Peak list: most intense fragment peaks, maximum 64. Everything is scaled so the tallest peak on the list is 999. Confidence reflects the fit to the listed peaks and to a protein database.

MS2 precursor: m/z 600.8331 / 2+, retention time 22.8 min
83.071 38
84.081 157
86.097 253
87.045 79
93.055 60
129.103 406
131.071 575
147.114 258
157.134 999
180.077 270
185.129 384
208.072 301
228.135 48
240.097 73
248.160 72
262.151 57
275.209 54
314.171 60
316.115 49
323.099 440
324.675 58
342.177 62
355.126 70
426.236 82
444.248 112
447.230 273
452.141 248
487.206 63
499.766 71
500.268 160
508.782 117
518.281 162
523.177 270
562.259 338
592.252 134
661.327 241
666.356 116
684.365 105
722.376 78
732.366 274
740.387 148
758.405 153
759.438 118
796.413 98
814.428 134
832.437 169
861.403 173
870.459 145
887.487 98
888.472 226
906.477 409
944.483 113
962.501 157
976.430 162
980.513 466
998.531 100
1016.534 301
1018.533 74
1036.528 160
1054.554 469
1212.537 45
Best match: AIEQDLQQKK
Match probability: 98%
Calculated monoisotopic mass: 1199.6510 Da
Mass error: +0.5 ppm
Explained intensity: 38%
Bond coverage: 5 of 9
Order taken from the database: A1-I2, D5-Q8
Explained peaks: [(84.081, "immonium K-NH3"), (86.097, "immonium L/I"), (129.103, "y1-H2O"), (147.114, "y1"), (157.134, "a2"), (185.129, "b2"), (275.209, "y2"), (314.171, "b3"), (444.248, "y7²⁺"), (499.766, "y8-H2O²⁺"), (500.268, "y8-NH3²⁺"), (508.782, "y8²⁺"), (759.438, "y6"), (870.459, "y7-NH3"), (887.487, "y7"), (998.531, "y8-H2O"), (1016.534, "y8"), (1036.528, "b9-H2O"), (1054.554, "b9")]

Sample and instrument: Sample origin: Plasmodium falciparum 3D7. Sample details: strain: 3D7. enzyme=trypsin. Spectra were recorded on Q Exactive HF-X using HCD fragmentation.